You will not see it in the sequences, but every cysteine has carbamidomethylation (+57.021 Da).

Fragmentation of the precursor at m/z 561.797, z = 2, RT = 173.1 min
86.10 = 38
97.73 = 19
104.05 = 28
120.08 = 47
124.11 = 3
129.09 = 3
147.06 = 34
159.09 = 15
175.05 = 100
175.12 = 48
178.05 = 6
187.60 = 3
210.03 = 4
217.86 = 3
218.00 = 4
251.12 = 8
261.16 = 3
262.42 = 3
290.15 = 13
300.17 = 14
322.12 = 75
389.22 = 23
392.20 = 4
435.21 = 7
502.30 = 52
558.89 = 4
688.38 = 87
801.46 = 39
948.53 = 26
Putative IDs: {"(carb)-MFLWLVDR": "90%"}
Modified residues: carbamylation on the N-terminus | Formula: C53H79N13O12S | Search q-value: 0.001 | Residues the ladder does not order: none
Matched peaks:
86.10	Imm-L/I
104.05	Imm-M
120.08	Imm-F
147.06	a1+
159.09	Imm-W
175.05	b1+
175.12	y1+
261.16	FL internal
290.15	y2+
300.17	LW internal
322.12	b2+
389.22	y3+
435.21	b3+
502.30	y4+
688.38	y5+
801.46	y6+
948.53	y7+

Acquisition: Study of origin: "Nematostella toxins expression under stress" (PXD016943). The sample was obtained from Nematostella vectensis. Digestion: trypsin. These are HCD spectra acquired on Q Exactive.